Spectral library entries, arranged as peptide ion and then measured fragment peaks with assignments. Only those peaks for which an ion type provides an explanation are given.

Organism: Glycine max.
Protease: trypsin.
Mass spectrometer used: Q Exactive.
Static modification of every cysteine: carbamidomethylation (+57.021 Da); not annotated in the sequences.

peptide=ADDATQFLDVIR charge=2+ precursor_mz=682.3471
```text
[101.071,19] (immonium Q)
[120.081,53] (immonium F)
[155.081,7] (AT-18 internal)
[158.093,6] (y_1-17)
[159.076,34] (a_2)
[173.093,6] (AT internal)
[175.119,68] (y_1)
[187.072,75] (b_2)
[203.066,6] (DD-28 internal)
[212.104,5] (TQ-18 internal)
[230.114,29] (TQ internal)
[231.060,23] (DD internal)
[270.108,20] (DAT-18 internal)
[271.177,19] (y_2-17)
[284.087,16] (b_3-18)
[288.120,7] (DAT internal)
[288.203,15] (y_2)
[302.098,100] (b_3)
[328.187,7] (LDV internal)
[376.186,18] (FLD internal)
[387.272,69] (y_3)
[502.299,37] (y_4)
[597.369,6] (y_5-18)
[615.383,46] (y_5)
[762.451,79] (y_6)
[873.482,23] (y_7-17)
[890.513,39] (y_7)
[991.557,45] (y_8)
[1062.585,8] (y_9)
```
Confidence: 0.99

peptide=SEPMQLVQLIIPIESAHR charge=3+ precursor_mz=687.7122
```text
[175.119,7] (y_1)
[183.150,14] (IP-28 internal)
[189.087,16] (a_2)
[201.106,4] (PM-28 internal)
[211.144,5] (IP internal)
[214.156,4] (QL-28 internal)
[229.101,4] (PM internal)
[242.149,4] (QL internal)
[312.179,3] (y_2)
[341.219,4] (QLV internal)
[357.159,31] (PMQ internal)
[405.218,17] (y_7^2+)
[470.246,39] (y_4)
[569.313,15] (PMQLV internal)
[599.292,24] (y_5)
[697.372,24] (PMQLVQ internal)
[712.375,7] (y_6)
[809.428,100] (y_7)
[922.512,14] (y_8)
[1035.593,14] (y_9)
[1148.685,5] (y_10)
```
Confidence: 0.99

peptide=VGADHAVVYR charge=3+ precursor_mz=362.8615
```text
[88.040,3] (immonium D)
[101.071,15] (GA-28 internal)
[110.072,100] (immonium H)
[112.087,8] (immonium R-17)
[129.066,10] (GA internal)
[129.103,33] (a_2)
[136.076,20] (immonium Y)
[143.117,3] (AV-28 internal)
[157.097,2] (b_2)
[158.092,8] (y_1-17)
[171.113,4] (AV internal)
[175.119,34] (y_1)
[181.109,4] (HA-28 internal)
[209.104,7] (HA internal)
[225.099,7] (DH-28 internal)
[253.093,8] (DH internal)
[263.140,2] (VY internal)
[270.181,3] (AVV internal)
[287.154,3] (y_7^3+)
[321.155,9] (y_2-17)
[324.130,6] (ADH internal)
[338.183,5] (y_2)
[372.711,7] (y_6^2+)
[381.152,3] (GADH internal)
[420.225,3] (y_3-17)
[437.252,6] (y_3)
[536.320,14] (y_4)
[551.257,2] (b_6)
[607.357,25] (y_5)
[744.418,4] (y_6)
```
Confidence: 0.99